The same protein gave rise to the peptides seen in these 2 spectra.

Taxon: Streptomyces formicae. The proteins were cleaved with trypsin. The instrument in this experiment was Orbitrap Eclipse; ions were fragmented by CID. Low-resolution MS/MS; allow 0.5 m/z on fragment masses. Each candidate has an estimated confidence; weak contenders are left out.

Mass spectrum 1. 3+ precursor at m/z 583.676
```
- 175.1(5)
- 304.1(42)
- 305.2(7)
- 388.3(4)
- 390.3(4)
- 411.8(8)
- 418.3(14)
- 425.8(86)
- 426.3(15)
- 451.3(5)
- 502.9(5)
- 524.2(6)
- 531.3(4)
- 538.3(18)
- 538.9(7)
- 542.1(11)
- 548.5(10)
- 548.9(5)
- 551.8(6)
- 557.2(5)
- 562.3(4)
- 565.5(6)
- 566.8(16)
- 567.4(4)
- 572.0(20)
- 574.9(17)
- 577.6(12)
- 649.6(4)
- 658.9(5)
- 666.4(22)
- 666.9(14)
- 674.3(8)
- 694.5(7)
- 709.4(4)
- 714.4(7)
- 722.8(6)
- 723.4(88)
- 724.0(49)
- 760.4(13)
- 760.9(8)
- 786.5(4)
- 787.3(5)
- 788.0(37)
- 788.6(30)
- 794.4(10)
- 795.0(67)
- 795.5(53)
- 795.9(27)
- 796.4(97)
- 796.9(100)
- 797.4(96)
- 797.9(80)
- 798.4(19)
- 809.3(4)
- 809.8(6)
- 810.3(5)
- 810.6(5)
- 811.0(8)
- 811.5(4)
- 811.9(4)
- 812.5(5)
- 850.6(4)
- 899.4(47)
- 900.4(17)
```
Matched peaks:
y1	175.1
y2	304.1
a1	390.3
b1	418.3
b2²⁺	425.8
b5²⁺	538.3
b6²⁺	566.8
precursor-H2O³⁺	577.6
b8²⁺	658.9
y10²⁺	666.4
y6	674.3
b9²⁺	723.4
b10²⁺	788.0
b2	850.6
y9	899.4
y9 iso1	900.4
Leading candidate: [TMTpro]-LK[TMTpro]PGAGPSEER - 99%

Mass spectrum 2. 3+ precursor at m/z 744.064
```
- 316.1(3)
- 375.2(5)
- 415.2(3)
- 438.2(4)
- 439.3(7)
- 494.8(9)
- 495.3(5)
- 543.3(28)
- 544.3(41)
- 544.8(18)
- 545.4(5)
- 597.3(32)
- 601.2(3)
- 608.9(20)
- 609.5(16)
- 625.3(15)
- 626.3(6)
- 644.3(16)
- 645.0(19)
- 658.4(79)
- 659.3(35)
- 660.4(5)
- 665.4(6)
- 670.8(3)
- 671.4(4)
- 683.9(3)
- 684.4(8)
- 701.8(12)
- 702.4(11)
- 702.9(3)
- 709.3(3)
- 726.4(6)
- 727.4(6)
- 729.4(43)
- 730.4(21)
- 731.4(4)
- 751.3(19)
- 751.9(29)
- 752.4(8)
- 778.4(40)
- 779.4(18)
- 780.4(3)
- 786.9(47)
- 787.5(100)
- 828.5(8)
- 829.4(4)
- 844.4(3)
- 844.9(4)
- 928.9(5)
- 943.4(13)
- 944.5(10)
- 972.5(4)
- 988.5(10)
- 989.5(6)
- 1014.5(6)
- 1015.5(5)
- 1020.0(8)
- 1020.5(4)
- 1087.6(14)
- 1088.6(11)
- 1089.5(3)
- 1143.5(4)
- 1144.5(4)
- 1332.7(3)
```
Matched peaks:
y3	375.2
b6²⁺	494.8
y5	543.3
b7²⁺	544.3
b8²⁺	608.9
b9²⁺	644.3
y6	658.4
y6 iso1	659.3
b3	665.4
b10²⁺	701.8
y7	729.4
y7 iso1	730.4
b11²⁺	751.9
b4	778.4
b4 iso1	779.4
b12²⁺	786.9
y8	828.5
y8 iso1	829.4
b13²⁺	844.4
y9	943.4
b6	988.5
b6 iso1	989.5
y10	1014.5
y10 iso1	1015.5
b7	1087.6
b7 iso1	1088.6
y11	1143.5
Leading candidate: [TMTpro]-C[Carbamidomethyl]AELPLVEADVADPASLR - 99%

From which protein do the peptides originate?
Putative membrane protein (KY5_7092c, A0A291QJW4).

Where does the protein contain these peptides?
CAELPLVEADVADPASLR (66-83), LKPGAGPSEER (305-315).

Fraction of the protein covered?
Out of 401 residues, 29; that is 7%.